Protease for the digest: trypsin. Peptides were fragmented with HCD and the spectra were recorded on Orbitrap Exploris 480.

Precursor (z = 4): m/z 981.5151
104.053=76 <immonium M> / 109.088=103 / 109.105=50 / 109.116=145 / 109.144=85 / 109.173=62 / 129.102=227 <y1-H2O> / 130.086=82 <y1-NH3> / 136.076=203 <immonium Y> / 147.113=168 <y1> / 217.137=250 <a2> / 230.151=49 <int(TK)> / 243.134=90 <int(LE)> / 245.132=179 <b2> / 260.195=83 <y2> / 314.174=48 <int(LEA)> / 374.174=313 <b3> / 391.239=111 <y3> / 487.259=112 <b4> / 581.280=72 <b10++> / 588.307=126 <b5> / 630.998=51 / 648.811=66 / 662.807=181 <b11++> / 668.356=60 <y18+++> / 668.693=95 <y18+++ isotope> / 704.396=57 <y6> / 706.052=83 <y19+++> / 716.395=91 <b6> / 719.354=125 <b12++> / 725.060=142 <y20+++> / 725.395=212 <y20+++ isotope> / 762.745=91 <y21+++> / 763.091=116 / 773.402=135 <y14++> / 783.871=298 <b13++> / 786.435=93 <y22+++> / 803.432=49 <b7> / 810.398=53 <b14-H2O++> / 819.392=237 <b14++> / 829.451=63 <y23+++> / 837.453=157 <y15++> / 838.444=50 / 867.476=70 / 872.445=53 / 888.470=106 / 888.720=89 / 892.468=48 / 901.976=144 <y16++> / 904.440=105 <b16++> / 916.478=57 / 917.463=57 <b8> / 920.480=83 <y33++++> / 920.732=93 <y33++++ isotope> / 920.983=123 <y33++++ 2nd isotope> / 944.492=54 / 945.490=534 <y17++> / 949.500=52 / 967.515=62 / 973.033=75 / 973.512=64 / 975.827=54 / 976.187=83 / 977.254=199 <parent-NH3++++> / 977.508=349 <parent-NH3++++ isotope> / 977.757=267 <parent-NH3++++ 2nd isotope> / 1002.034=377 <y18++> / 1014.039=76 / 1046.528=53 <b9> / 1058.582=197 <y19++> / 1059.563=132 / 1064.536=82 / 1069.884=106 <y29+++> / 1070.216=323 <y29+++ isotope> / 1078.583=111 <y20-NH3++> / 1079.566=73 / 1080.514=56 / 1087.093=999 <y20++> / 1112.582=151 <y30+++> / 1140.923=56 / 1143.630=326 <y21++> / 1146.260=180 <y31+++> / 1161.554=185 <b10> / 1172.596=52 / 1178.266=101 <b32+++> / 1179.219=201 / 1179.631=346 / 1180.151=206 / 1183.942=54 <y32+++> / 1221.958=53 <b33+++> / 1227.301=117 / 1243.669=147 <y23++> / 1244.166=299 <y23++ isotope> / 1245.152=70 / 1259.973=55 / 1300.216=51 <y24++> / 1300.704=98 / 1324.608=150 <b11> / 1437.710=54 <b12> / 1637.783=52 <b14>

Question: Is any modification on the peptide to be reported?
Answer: Modifications to report: none.

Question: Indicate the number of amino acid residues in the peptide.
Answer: The peptide has 35 residues.

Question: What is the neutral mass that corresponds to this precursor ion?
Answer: Subtract 1.00728 from the m/z and multiply the result by 4: 3922.031 Da.

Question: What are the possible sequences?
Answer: MLELTKSNEDYLEAIGLLSEKNGTAQVRDIAEMLK
Reliability: near certain